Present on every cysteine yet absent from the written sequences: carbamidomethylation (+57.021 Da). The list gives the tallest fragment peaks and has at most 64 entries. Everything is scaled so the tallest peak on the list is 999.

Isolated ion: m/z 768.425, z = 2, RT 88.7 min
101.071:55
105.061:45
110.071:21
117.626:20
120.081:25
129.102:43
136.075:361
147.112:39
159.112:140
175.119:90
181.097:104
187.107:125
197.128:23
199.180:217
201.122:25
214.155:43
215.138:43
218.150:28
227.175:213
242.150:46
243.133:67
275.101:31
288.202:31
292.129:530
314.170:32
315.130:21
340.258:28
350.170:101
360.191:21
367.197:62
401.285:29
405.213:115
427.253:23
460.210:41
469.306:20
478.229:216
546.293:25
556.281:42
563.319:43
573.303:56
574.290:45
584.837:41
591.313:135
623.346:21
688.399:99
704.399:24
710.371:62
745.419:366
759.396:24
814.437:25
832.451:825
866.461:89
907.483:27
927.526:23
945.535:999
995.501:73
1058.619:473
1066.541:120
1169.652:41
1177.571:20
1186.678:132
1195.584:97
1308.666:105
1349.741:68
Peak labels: 101.071 = imm(Q), 136.075 = imm(Y), 159.112 = a2, 175.119 = y1, 187.107 = b2, 199.180 = internal II-28, 201.122 = internal IS, 214.155 = internal QI-28, 215.138 = internal EL-28, 227.175 = internal II, 242.150 = internal QI, 243.133 = internal EL, 288.202 = y2, 292.129 = internal YQ, 350.170 = b3, 401.285 = y3, 405.213 = internal YQI, 478.229 = b4, 563.319 = a5, 573.303 = b5-18, 574.290 = b5-17, 584.837 = y11-18^2, 591.313 = b5, 688.399 = y6, 704.399 = b6, 745.419 = y7, 814.437 = y8-18, 832.451 = y8, 927.526 = y9-18, 945.535 = y9, 1058.619 = y10, 1169.652 = y11-17, 1186.678 = y11, 1349.741 = y12
Call: SVYQIISGGTELIR, 0.99
Modified residues: none; Share of listed intensity explained: 81%; Bonds covered: 10 of 13; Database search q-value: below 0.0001; Precursor neutral mass: 1534.835 Da; Stretches of unproven order: S1-V2, G9-E11

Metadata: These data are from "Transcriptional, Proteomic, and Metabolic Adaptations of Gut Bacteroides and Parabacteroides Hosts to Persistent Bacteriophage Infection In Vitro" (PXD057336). The protease used was trypsin. Instrument = Orbitrap Exploris 480; fragmentation = HCD.